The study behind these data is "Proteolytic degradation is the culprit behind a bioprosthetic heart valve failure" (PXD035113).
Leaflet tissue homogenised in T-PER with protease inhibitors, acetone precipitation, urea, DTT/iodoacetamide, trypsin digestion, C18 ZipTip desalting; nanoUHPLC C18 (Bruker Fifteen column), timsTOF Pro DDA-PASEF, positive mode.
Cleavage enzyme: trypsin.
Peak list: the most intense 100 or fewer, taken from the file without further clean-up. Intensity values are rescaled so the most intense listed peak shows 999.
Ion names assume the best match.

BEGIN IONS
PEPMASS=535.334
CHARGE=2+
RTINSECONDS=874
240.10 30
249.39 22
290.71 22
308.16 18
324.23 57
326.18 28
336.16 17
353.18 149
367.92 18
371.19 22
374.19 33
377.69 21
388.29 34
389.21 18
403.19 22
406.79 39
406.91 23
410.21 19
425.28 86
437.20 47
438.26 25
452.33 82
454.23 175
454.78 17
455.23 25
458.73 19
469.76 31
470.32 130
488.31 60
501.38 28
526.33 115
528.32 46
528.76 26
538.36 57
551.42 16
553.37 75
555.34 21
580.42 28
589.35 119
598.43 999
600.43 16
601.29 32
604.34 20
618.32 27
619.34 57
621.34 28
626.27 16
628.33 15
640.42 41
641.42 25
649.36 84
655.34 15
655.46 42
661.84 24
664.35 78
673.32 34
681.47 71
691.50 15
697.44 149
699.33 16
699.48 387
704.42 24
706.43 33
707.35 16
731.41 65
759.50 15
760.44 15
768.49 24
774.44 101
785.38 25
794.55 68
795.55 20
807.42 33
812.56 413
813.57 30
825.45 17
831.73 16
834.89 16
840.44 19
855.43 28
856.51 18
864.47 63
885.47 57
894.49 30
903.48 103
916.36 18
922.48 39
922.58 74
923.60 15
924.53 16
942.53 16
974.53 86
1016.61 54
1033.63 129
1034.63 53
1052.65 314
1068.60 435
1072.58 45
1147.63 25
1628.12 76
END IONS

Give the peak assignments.
388.29 y3, 501.38 y4, 598.43 y5, 699.48 y6, 812.56 y7, 406.79 y7^2+, 371.19 b3, 681.47 y6-18, 794.55 y7-18, 923.60 y8-17, 240.10 b2-18, 353.18 b3-18, 454.23 b4-18, 526.33 parent-18^2+, 324.23 int. PLI, 425.28 int. LTPL, 452.33 int. PLIK, 455.23 b4-18 isotope, 795.55 y7-18 isotope, 813.57 y7 isotope

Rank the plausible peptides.
EQLTPLIKK (0.99)